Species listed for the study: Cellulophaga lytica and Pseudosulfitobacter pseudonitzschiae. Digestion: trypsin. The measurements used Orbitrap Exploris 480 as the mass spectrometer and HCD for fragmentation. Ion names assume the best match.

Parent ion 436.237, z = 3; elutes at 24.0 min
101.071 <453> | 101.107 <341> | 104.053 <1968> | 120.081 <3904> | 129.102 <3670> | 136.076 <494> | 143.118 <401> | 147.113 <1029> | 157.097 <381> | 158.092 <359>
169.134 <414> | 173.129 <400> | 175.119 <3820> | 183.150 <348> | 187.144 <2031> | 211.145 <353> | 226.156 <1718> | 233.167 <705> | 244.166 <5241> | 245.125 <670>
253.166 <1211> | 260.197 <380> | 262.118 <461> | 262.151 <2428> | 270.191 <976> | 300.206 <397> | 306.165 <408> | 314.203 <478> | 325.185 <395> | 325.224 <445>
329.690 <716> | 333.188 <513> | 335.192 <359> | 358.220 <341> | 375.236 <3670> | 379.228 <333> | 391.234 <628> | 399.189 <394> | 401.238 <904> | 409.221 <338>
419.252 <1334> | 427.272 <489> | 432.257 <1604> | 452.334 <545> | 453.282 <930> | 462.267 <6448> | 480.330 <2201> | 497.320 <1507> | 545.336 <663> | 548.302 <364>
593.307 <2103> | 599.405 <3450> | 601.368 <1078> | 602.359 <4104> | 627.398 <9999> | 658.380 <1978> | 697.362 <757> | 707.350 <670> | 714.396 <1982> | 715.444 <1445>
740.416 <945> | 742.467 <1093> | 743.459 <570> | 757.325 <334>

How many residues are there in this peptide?
The peptide has 11 residues.

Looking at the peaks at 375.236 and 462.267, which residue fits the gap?
Spacing 87.031 -> serine (S), residue mass 87.032.

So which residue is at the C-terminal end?
It is arginine (R).

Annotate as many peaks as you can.
101.071 (imm(Q)) | 101.107 (a1) | 104.053 (imm(M)) | 120.081 (imm(F)) | 158.092 (y1-NH3) | 175.119 (y1) | 226.156 (b2) | 245.125 (y2-NH3) | 262.151 (y2) | 325.185 (int. PVQ) | 325.224 (b3) | 375.236 (y3) | 453.282 (b4) | 462.267 (y4) | 593.307 (y5) | 697.362 (b6-NH3) | 707.350 (y6) | 714.396 (b6)

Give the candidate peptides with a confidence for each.
KPVQFNMSLSR [near certain]